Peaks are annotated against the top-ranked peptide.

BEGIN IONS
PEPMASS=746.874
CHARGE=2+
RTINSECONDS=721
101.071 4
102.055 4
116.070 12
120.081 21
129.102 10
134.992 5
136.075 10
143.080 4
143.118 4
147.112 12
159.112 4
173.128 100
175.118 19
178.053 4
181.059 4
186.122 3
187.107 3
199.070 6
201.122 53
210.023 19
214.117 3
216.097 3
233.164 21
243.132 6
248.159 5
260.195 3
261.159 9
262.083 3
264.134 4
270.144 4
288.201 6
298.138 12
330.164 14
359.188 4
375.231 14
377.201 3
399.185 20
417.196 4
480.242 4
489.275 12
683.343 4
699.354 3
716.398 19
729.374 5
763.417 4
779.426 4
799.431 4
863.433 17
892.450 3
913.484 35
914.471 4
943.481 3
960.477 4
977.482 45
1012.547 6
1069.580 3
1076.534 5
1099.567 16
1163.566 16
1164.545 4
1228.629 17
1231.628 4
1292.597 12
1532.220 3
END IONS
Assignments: 175.118 = y1; 288.201 = y2; 375.231 = y3; 489.275 = y4; 716.398 = y6; 863.433 = y7; 977.482 = y8; 1076.534 = y9; 1163.566 = y10; 201.122 = b2; 330.164 = b3; 417.196 = b4; 799.431 = y7-CH4SO; 913.484 = y8-CH4SO; 480.242 = y8-H2O++; 1012.547 = y9-CH4SO; 399.185 = b4-H2O; 173.128 = a2; 159.112 = internal SV-CO; 186.122 = internal VN-CO; 187.107 = internal SV; 214.117 = internal VN; 243.132 = internal IE; 262.083 = internal NM(ox); 102.055 = immonium E
Suggested sequence: SIESVNM(ox)NLNSLR - high
Theoretical neutral mass: 1491.7351 Da | Matched intensity: 60% | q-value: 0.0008 | Taxon: Dictyostelium discoideum

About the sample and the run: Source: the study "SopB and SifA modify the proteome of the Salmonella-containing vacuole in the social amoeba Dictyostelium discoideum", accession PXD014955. Species in the dataset: Dictyostelium discoideum and Salmonella enterica subsp. enterica serovar Typhimurium str. 14028S. The sample: fraction: gel slice 5. The protein sample was treated with trypsin for digestion. Acquired on Q Exactive with HCD.